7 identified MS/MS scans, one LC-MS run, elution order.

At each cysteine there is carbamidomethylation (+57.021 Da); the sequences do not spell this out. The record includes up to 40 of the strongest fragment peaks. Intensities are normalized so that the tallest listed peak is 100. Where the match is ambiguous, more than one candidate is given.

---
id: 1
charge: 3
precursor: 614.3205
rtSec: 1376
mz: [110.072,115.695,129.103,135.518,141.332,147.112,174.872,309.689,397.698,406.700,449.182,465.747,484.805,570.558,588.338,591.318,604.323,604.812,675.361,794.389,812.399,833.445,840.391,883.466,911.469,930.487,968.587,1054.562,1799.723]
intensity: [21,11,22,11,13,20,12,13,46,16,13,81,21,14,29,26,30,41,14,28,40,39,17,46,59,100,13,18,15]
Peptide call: TQGRGGPASVPSASPGTSVK (confidence 90%)
Cleavages seen: 6 of 19
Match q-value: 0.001
Organism: Mus musculus
Observed mass: 1839.940 Da
Annotation: [(147.112, "y1"), (588.338, "y6"), (675.361, "y7"), (833.445, "y9"), (930.487, "y10"), (465.747, "y10(2+)"), (812.399, "b9"), (406.700, "b9(2+)"), (911.469, "b10"), (129.103, "y1-H2O"), (794.389, "b9-H2O"), (397.698, "b9-H2O(2+)"), (883.466, "a10")]

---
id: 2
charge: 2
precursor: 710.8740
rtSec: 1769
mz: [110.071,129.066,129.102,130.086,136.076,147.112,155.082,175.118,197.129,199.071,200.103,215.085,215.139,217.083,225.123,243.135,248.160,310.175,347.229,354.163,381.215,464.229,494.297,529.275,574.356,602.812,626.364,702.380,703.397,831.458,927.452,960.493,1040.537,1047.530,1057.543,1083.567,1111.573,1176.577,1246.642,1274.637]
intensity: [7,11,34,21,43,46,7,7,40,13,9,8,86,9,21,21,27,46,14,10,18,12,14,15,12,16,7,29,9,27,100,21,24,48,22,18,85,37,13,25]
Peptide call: RQVLEGEDIAYK (confidence 90%)
Cleavages seen: 5 of 11
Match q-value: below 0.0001
Organism: Mus musculus
Observed mass: 1419.733 Da
Annotation: [(147.112, "y1"), (310.175, "y2"), (381.215, "y3"), (494.297, "y4"), (626.364, "b5"), (927.452, "b8"), (464.229, "b8(2+)"), (1040.537, "b9"), (1111.573, "b10"), (1274.637, "b11"), (129.102, "y1-H2O"), (130.086, "y1-NH3"), (1246.642, "a11"), (215.139, "int LE-CO"), (225.123, "int LE-H2O"), (243.135, "int LE"), (136.076, "Imm-Y")]

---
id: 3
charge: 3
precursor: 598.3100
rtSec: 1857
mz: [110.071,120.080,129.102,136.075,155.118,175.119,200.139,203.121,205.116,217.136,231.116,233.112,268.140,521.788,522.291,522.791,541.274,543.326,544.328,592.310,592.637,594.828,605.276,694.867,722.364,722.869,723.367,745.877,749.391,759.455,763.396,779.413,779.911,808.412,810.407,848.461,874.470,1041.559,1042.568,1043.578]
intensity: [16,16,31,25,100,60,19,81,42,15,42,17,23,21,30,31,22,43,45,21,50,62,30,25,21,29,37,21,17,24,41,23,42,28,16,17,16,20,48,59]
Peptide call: [-17.0265]-QRHAEPSRVGELFQR (confidence 99%)
Cleavages seen: 7 of 14
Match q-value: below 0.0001
Observed mass: 1791.908 Da
Annotation: [(175.119, "y1"), (749.391, "y6"), (848.461, "y7"), (594.828, "y10(2+)"), (694.867, "y12(2+)"), (763.396, "y13(2+)"), (268.140, "b2"), (605.276, "b5"), (745.877, "b13(2+)"), (592.310, "precursor-H2O(3+)"), (592.637, "precursor-NH3(3+)"), (110.071, "Imm-H"), (120.080, "Imm-F")]

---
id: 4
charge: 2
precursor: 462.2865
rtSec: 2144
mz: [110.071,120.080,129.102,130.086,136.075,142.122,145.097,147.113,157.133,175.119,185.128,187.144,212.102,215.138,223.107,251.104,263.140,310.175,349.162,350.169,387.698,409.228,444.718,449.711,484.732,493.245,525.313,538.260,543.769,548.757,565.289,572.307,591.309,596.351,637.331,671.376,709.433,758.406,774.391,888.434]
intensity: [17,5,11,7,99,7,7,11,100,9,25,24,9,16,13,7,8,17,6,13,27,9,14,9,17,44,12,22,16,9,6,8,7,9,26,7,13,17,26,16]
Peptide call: LTLAPVGPR (confidence 90%)
Cleavages seen: 4 of 8
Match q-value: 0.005
Organism: Mus musculus
Observed mass: 922.558 Da
Annotation: [(175.119, "y1"), (525.313, "y5"), (596.351, "y6"), (709.433, "y7"), (215.138, "b2"), (187.144, "a2")]

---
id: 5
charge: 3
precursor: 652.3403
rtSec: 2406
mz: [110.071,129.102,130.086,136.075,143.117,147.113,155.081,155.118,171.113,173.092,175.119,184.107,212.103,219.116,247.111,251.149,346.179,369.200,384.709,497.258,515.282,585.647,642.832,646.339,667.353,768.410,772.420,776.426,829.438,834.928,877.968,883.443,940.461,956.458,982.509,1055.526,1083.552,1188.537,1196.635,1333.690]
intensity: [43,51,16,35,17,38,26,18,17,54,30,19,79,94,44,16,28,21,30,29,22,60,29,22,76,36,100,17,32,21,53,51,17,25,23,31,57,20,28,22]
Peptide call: EAPNPIHLTVDTGLQHGR (confidence 99%)
Cleavages seen: 12 of 17
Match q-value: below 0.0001
Organism: Mus musculus
Observed mass: 1953.999 Da
Annotation: [(175.119, "y1"), (369.200, "y3"), (497.258, "y4"), (768.410, "y7"), (384.709, "y7(2+)"), (883.443, "y8"), (982.509, "y9"), (1083.552, "y10"), (1196.635, "y11"), (1333.690, "y12"), (772.420, "y14(2+)"), (829.438, "y15(2+)"), (877.968, "y16(2+)"), (585.647, "y16(3+)"), (173.092, "a2"), (646.339, "precursor-H2O(3+)"), (143.117, "int GL-CO"), (171.113, "int GL"), (184.107, "int PN-CO"), (212.103, "int PN"), (251.149, "int IH"), (110.071, "Imm-H")]

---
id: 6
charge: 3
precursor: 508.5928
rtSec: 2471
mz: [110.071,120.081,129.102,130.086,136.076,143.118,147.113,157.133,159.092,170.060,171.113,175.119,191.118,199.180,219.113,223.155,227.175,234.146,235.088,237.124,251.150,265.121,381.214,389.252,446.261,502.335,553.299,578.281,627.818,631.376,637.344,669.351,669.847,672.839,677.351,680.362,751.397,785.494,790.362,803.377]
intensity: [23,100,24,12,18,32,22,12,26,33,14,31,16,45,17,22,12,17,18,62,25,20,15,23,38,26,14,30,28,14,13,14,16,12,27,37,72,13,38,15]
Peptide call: WYRAPEIM[+15.9949]LNSK (confidence 90%)
Cleavages seen: 4 of 11
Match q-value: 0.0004
Observed mass: 1522.757 Da
Annotation: [(147.113, "y1"), (234.146, "y2"), (669.351, "y11(2+)"), (803.377, "b6"), (129.102, "y1-H2O"), (130.086, "y1-NH3"), (637.344, "y11-CH4SO(2+)"), (136.076, "Imm-Y"), (159.092, "Imm-W"), (669.847, "y11(2+)+i")]

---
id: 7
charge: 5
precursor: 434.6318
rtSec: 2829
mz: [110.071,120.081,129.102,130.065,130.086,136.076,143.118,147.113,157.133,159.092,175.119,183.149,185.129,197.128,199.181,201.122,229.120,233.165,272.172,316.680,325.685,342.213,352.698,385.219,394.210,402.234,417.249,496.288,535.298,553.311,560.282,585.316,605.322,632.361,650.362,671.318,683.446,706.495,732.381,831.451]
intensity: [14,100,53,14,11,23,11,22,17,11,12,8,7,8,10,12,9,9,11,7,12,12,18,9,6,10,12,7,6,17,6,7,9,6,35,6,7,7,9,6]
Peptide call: FLREWVESMGGKVPPATHK (confidence 90%)
Cleavages seen: 8 of 18
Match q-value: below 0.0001
Organism: Mus musculus
Observed mass: 2168.123 Da
Annotation: [(147.113, "y1"), (385.219, "y3"), (553.311, "y5"), (650.362, "y6"), (325.685, "y6(2+)"), (496.288, "y10(2+)"), (605.322, "y12(2+)"), (732.381, "b5"), (831.451, "b6"), (129.102, "y1-H2O"), (130.086, "y1-NH3"), (535.298, "y5-H2O"), (316.680, "y6-H2O(2+)"), (233.165, "a2"), (197.128, "int VP"), (201.122, "int VE-CO"), (229.120, "int VE"), (342.213, "int GGKV"), (585.316, "int LREW"), (110.071, "Imm-H"), (120.081, "Imm-F"), (159.092, "Imm-W")]

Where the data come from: Organisms in this study: Homo sapiens and Mus musculus. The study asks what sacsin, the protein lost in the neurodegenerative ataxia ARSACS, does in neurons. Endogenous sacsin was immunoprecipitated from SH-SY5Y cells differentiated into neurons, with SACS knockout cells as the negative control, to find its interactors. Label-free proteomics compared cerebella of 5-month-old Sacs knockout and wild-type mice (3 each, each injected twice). Conditions of this sample: strain: C57BL/6; material: cerebellum; genotype: Sacs knockout; extract: whole tissue lysate (8 M urea); method: Orbitrap Exploris 480. Digestion: trypsin. The peptide ions were fragmented by HCD.